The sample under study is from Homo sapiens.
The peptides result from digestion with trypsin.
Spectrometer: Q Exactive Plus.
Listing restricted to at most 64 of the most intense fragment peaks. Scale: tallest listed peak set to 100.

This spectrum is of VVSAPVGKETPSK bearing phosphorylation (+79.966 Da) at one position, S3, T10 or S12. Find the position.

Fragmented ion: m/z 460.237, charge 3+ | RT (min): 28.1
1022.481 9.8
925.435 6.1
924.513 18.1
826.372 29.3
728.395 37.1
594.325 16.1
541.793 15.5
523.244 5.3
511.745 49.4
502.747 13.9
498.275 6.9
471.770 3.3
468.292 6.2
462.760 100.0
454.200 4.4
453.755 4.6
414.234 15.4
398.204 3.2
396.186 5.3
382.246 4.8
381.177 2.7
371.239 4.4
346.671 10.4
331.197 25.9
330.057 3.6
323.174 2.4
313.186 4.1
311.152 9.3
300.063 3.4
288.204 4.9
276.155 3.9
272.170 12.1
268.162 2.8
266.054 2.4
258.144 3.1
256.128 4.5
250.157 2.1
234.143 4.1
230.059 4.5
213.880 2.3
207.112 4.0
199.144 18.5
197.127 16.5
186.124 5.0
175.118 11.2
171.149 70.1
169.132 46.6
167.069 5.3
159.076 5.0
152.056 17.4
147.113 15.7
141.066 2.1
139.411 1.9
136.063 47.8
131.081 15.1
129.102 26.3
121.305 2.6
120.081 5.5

y2 at 234.143 and y3 at 331.197 can be matched with the modification on T10, but not with it on S12. The modification must be on T10, not on S3, to fit y9^2+ at 511.745, y7 at 826.372 and y9 at 1022.481. Site = T10; peptide = VVSAPVGKET(+79.97)PSK.

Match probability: 99%
Identified fragments: 462.76 (y9-H3PO4^2+) | 171.15 (a2) | 511.75 (y9^2+) | 169.13 (int PV-CO) | 728.40 (y7-H3PO4) | 826.37 (y7) | 129.10 (y1-H2O) | 331.20 (y3) | 199.14 (b2) | 924.51 (y9-H3PO4) | 197.13 (int PV) | 147.11 (y1) | 541.79 (y11-H3PO4^2+) | 414.23 (y4-H3PO4) | 131.08 (int SA-CO) | 502.75 (y9-H2O^2+) | 1022.48 (y9) | 498.28 (y10-H3PO4^2+) | 925.44 (y8) | 186.12 (int GK) | 159.08 (int SA) | 382.25 (int PVGK) | 256.13 (int SAP) | 313.19 (y3-H2O) | 234.14 (y2) | 258.14 (int KE) | 268.16 (b3-H2O) | 141.07 (int SA-H2O)